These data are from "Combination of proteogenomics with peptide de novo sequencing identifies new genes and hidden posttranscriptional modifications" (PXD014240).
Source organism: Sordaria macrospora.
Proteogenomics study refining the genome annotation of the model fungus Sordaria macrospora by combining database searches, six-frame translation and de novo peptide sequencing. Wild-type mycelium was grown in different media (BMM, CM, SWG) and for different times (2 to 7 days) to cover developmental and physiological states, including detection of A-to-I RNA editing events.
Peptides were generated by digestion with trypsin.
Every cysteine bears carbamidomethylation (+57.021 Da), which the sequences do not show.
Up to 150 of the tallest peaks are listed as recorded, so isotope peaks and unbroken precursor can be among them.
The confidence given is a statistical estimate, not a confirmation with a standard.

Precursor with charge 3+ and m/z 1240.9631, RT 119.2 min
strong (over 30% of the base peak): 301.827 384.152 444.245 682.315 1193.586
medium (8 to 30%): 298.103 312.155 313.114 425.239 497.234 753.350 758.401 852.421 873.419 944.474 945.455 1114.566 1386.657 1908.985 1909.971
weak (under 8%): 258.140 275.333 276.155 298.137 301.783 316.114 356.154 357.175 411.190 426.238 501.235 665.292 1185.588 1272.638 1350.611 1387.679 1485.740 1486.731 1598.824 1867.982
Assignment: [Delta:H(2)C(2)]-DGNAINAAVQNVVDLYGAPDVLVNSAGIADSNIPAEK
Confidence: fairly confident
Competing matches: -
Mods: an acetaldehyde adduct on the N-terminus
Theoretical neutral mass: 3719.8642 Da
Matched intensity: 82%
Protein: D-arabinitol 2-dehydrogenase (SMACR_06320, A0A8S8ZYX7)
Measured neutral mass: 3719.867 Da
Residues the ladder does not order: D1-N3, N6-A7, Q10-V12, V13-A18, P19-V21, G27-I28, S31-I33, P34-A35, E36-K37
Interpreted peaks: {"276.155": "y2", "444.245": "y4", "758.401": "y7", "873.419": "y8", "944.474": "y9", "1114.566": "y11", "1185.588": "y12", "1272.638": "y13", "1386.657": "y14", "1485.740": "y15", "1598.824": "y16", "1909.971": "y19", "313.114": "b3", "384.152": "b4", "497.234": "b5", "682.315": "b7", "753.350": "b8", "852.421": "b9", "1193.586": "b12", "258.140": "y2-H2O", "665.292": "b7-NH3", "356.154": "a4", "298.137": "int PAE", "312.155": "int PDV", "357.175": "int GIAD", "425.239": "int PDVL", "426.238": "int PDVL iso1", "1486.731": "y15 iso1"}